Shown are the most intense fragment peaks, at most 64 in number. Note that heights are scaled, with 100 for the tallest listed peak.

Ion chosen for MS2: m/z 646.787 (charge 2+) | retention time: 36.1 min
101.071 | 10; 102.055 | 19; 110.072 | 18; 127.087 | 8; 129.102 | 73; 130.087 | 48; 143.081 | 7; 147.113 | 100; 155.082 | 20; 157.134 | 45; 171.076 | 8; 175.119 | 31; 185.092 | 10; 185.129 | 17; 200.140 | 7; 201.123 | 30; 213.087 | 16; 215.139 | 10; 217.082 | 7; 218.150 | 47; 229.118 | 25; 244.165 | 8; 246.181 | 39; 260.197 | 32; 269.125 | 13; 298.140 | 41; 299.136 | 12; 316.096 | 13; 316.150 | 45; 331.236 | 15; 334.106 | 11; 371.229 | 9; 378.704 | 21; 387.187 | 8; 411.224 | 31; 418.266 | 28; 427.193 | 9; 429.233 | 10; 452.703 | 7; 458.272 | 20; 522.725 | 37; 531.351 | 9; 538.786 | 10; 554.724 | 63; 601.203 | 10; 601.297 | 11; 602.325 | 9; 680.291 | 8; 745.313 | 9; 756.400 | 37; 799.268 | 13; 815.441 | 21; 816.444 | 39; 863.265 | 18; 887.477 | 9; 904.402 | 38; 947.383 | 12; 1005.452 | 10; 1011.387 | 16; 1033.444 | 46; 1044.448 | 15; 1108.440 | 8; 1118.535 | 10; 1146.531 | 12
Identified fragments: y1 at 147.113, y2 at 246.181, y6 at 680.291, y9 at 1011.387, y10 at 1108.440, y10^2 at 554.724, b2 at 185.129, y1-H2O at 129.102, y1-NH3 at 130.087, y9-CH4SO at 947.383, y10-CH4SO at 1044.448, y10-CH4SO^2 at 522.725, a2 at 157.134, internal PGN at 269.125, internal PGNC(cam)GD at 601.203
Putative IDs:
1. ALPGNC(cam)GDM(ox)DVK (90%)
Mods: carbamidomethylation on C6 and oxidation on M9
Chemical formula: C51H85N15O20S2
Theoretical neutral mass: 1291.5537 Da
Protein: acylaminoacyl-peptidase (dpf-5, Q9TYX1)
Organism: Caenorhabditis elegans
Precursor neutral mass: 1291.559 Da
Order not fixed by the main ion series: A1-L2, G4-C6, G7-D10

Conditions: Organisms in this study: Caenorhabditis elegans and Homo sapiens. enzyme=trypsin. Instrument: Q Exactive HF, HCD.